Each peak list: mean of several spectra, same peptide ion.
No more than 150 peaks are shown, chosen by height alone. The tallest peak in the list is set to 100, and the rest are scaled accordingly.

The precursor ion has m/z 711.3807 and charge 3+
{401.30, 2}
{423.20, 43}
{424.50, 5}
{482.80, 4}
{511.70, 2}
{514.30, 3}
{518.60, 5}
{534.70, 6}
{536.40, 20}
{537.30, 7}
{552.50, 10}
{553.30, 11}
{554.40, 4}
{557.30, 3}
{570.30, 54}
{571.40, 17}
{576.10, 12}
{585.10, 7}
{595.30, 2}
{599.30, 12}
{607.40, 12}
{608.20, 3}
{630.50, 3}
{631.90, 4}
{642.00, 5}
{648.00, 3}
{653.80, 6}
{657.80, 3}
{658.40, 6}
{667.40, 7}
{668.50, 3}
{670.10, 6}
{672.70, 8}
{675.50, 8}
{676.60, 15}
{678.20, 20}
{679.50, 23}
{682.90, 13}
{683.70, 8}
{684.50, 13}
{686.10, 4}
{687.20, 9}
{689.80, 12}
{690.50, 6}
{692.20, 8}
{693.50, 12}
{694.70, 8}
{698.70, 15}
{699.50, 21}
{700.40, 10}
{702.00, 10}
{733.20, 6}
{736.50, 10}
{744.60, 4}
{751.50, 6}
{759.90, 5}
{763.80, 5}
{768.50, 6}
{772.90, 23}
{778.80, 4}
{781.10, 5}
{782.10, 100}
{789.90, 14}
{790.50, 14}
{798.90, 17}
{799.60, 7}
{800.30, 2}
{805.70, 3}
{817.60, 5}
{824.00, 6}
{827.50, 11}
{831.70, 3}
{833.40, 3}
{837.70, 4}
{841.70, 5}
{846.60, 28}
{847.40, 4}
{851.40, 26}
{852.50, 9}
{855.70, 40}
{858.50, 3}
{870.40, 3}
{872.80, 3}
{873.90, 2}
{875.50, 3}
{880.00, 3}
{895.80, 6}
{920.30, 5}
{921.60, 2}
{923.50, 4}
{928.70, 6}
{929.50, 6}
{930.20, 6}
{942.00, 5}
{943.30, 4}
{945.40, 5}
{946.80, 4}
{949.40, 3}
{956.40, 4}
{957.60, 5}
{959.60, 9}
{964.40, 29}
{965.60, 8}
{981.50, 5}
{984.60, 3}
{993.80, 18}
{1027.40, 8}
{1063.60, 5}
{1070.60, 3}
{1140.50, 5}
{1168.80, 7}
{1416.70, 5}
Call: TIQQVPTPGFVIDEAIFEK [very strong, 99%]
Modifications: none
Matched intensity: 50%
Bond coverage: 12 of 18
Taxon: Schizosaccharomyces pombe
Order taken from the database: T1-I2, Q3-V5, P8-F10, F17-E18
Labelled peaks:
  782.10 y14^2+
  570.30 b5
  423.20 y3
  855.70 b16^2+
  964.40 y8
  846.60 b16-H2O^2+
  851.40 y7
  772.90 y14-H2O^2+
  536.40 y4
  993.80 b18^2+
  798.90 b15^2+
  571.40 b5 M+1
  789.90 b15-H2O^2+
  682.90 y12^2+
  607.40 y5
  553.30 b5-NH3
  736.50 y6
  852.50 y7 M+1
  959.60 y17^2+
  965.60 y8 M+1
  537.30 y4 M+1
  667.40 b6
  768.50 b7
  1063.60 y9
  554.40 b5-NH3 M+1
  668.50 b6 M+1
  833.40 y7-H2O

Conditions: Biological source: Schizosaccharomyces pombe. Which fragmentation method? CID. The fragment scans are low resolution (about ±0.5 m/z).